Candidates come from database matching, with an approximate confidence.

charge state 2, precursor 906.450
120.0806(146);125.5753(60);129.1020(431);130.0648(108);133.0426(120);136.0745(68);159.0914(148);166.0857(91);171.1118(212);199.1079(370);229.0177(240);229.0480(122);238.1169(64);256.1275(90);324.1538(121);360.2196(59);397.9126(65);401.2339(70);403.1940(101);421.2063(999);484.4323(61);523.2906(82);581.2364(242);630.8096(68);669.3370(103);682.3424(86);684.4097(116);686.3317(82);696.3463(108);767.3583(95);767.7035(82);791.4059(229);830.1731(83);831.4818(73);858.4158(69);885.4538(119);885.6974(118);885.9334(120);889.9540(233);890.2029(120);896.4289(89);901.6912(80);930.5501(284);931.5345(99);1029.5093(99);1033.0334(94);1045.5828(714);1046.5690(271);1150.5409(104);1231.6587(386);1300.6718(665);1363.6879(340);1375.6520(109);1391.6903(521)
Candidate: none found

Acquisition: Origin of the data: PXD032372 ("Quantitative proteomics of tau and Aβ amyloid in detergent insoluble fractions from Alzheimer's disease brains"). The sample derives from Homo sapiens. Cleavage enzyme: Lys-N. Fragmentation was carried out by HCD, with Orbitrap Eclipse as the instrument.